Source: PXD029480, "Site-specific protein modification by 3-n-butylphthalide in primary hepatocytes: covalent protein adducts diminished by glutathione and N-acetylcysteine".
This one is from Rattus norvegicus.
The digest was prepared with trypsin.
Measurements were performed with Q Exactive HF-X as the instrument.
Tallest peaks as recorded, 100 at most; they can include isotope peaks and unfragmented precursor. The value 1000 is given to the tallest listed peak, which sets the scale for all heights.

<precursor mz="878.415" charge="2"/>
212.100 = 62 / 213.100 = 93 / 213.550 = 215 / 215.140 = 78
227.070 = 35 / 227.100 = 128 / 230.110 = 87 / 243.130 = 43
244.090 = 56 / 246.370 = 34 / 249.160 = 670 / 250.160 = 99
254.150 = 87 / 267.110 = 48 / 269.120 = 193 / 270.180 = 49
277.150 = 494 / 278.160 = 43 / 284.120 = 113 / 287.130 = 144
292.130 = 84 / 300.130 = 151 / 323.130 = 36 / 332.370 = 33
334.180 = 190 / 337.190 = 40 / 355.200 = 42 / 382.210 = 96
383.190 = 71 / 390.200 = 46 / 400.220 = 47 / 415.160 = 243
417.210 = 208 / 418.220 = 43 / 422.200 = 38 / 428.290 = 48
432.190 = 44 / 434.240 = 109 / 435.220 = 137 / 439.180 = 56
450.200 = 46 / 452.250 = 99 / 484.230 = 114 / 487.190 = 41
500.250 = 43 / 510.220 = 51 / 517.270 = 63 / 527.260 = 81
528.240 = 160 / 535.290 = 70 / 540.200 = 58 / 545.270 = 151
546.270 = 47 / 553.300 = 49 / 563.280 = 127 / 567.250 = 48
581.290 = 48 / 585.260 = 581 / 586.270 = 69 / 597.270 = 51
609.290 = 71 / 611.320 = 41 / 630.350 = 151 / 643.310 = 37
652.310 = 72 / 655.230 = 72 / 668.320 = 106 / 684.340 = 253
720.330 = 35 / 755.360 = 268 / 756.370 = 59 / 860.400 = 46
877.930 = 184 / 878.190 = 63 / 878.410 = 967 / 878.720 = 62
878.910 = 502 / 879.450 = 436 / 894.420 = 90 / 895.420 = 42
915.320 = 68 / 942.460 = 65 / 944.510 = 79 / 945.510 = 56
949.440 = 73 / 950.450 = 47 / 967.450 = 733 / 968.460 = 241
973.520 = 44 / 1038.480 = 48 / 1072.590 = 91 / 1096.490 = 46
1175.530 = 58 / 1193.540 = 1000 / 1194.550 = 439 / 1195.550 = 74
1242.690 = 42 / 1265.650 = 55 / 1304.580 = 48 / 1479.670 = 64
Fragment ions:
  213.10 y2
  300.13 y3
  415.16 y4
  528.24 y5
  585.26 y6
  684.34 y7
  755.36 y8
  967.45 y10
  484.23 y10(2+)
  1096.49 y11
  1193.54 y12
  597.27 y12(2+)
  1479.67 y15
  277.15 b2
  334.18 b3
  435.22 b4
  563.28 b5
  567.25 y6-H2O
  949.44 y10-H2O
  1175.53 y12-H2O
  1304.58 y13-NH3
  652.31 y13-H2O(2+)
  417.21 b4-H2O
  545.27 b5-H2O
  643.31 b6-NH3
  249.16 a2
  535.29 a5
  878.41 p(2+)
  270.18 internal VGL
  383.19 internal PDAV
  400.22 internal LGTQ
  439.18 internal PEPD
  510.22 internal PEPDA
  553.30 internal PDAVGL
  609.29 internal PEPDAV
  546.27 b5-H2O M+1
  756.37 y8 M+1
  878.91 p(2+) M+1
  950.45 y10-H2O M+1
  968.46 y10 M+1
  1194.55 y12 M+1
  1195.55 y12 M+2
Best hit: YLGTQPEPDAVGLDSGH
Confidence: 0.99
PTMs: none; Theoretical neutral mass: 1754.8111 Da; Organism: Rattus norvegicus; Neutral mass: 1754.815 Da; Termini: one end was not made by the enzyme